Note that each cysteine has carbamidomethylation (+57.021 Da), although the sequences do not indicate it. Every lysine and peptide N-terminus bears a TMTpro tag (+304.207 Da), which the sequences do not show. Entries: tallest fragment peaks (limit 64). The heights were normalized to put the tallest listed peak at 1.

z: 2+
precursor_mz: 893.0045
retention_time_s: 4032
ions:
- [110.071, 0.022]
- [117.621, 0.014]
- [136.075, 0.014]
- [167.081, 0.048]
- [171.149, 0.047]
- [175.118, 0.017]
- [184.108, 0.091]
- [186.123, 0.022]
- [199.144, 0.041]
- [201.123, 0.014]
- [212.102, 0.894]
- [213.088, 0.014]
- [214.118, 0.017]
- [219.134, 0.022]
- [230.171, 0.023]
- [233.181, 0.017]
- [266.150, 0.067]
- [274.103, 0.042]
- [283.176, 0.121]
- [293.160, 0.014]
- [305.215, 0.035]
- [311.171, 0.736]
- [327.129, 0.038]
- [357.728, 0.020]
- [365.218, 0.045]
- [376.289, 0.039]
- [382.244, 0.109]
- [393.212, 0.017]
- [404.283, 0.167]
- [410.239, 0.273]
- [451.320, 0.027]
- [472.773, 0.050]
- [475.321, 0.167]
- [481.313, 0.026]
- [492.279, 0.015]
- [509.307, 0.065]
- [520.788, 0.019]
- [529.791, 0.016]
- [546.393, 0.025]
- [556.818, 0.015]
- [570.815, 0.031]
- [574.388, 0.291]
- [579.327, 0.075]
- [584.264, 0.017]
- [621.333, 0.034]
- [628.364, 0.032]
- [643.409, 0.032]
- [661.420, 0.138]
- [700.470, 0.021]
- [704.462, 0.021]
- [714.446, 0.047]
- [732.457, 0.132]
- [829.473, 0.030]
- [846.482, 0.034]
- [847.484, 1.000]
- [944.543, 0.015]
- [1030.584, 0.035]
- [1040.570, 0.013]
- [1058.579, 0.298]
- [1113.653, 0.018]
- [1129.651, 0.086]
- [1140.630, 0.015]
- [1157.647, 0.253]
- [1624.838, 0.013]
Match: VAVSADPNVPNVVVT [very high]
PTMs: only the fixed ones | Formula: C73[13C]7H134N18[15N]2O25 | Theoretical neutral mass: 1784.0005 Da | Matched intensity: 85% | Protein: Rho GDP-dissociation inhibitor 1 (ARHGDIA, P52565) | Residues: 59-73
Peak annotations:
mz,ion
847.484,b6
212.102,internal-PN
311.171,internal-PNV
1058.579,b8
574.388,b3
410.239,internal-VPNV
1157.647,b9
475.321,b2
404.283,b1
661.420,b4
732.457,b5
184.108,internal-PN-CO
1129.651,a9
509.307,internal-PNVVV
171.149,internal-VV-CO
714.446,b5-H2O
274.103,internal-SAD
199.144,internal-VV
376.289,a1
327.129,internal-DPN
305.215,cleaved tag
1030.584,a8
621.333,internal-PNVPNV
628.364,y6
643.409,b4-H2O
829.473,b6-H2O
546.393,a3
186.123,internal-NV-CO
219.134,y2
704.462,a5
214.118,internal-NV
1140.630,b9-NH3
944.543,b7
201.123,y2-H2O
213.088,internal-DP
1040.570,b8-H2O

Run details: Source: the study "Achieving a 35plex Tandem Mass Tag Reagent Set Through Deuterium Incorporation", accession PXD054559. Taxonomy: Homo sapiens. Recorded for this sample: material: cells. The peptides come from proteins digested with trypsin. The data were collected using HCD fragmentation.